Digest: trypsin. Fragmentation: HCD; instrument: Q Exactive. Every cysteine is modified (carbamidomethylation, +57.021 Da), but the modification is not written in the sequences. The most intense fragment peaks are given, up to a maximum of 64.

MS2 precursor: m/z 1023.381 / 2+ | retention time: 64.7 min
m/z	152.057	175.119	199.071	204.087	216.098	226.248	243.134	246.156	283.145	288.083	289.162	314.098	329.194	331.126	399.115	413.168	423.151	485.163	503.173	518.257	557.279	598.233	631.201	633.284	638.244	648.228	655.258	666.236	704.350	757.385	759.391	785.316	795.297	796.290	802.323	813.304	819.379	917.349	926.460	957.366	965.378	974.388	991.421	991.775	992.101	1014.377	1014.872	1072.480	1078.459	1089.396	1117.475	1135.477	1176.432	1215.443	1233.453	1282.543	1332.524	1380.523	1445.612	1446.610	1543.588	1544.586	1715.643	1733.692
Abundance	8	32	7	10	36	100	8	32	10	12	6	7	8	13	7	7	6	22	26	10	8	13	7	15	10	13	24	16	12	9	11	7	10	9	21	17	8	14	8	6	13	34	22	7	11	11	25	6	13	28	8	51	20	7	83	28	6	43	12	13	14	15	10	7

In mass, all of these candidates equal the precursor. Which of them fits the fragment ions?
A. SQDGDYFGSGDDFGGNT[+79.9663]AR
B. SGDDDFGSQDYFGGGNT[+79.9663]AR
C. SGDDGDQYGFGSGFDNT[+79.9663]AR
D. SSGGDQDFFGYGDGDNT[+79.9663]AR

A
b and y ions with a match: 19 for A, 4 for B, 2 for C and 2 for D.

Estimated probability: 99%
Peak annotations:
175.119	y1
246.156	y2
598.233	y5
655.258	y6
802.323	y7
917.349	y8
1089.396	y10
1176.432	y11
1233.453	y12
1380.523	y13
1543.588	y14
1715.643	y16
216.098	b2
331.126	b3
503.173	b5
666.236	b6
813.304	b7
957.366	b9
1014.377	b10
329.194	y3-H3PO4
557.279	y6-H3PO4
704.350	y7-H3PO4
819.379	y8-H3PO4
991.421	y10-H3PO4
1078.459	y11-H3PO4
1135.477	y12-H3PO4
1215.443	y12-H2O
1282.543	y13-H3PO4
1445.612	y14-H3PO4
199.071	b2-NH3
314.098	b3-NH3
485.163	b5-H2O
648.228	b6-H2O
795.297	b7-H2O
638.244	a6
974.388	p-H3PO4++
1014.872	p-NH3++
288.083	internal DGD
1446.610	y14-H3PO4 M+1
1544.586	y14 M+1